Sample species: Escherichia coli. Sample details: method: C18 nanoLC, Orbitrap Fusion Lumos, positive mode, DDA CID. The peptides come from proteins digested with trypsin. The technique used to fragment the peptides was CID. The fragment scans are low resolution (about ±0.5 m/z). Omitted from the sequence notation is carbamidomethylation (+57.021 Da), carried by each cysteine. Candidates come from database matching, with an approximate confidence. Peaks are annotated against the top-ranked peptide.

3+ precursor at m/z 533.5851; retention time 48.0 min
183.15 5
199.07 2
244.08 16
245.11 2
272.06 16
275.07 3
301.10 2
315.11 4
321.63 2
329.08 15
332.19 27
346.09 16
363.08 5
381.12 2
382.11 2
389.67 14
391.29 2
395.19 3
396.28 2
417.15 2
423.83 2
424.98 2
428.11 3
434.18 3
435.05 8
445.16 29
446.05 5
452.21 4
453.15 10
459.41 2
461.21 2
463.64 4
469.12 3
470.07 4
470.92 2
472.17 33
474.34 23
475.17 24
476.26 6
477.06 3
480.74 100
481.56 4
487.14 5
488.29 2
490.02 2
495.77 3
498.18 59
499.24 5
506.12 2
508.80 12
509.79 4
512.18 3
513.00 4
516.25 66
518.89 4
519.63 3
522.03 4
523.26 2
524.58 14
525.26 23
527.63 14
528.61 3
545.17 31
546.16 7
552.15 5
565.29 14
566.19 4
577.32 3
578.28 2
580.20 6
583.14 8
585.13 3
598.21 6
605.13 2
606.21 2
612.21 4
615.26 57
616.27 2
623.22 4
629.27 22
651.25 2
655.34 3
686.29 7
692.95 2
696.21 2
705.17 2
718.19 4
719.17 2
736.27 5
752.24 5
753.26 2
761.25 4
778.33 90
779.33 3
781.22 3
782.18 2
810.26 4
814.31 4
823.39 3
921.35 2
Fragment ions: 470.07 y3+ | 583.14 y4+ | 810.26 y7+ | 244.08 b2+ | 315.11 b3+ | 545.17 b5+ | 508.80 b10++ | 565.29 b11++ | 453.15 y3-NH3+ | 546.16 b5+ M+1
First choice: KDAMVPM(ox)GGLLCM(diox)K
Reliability: 0.40
Other candidates: other (0.60)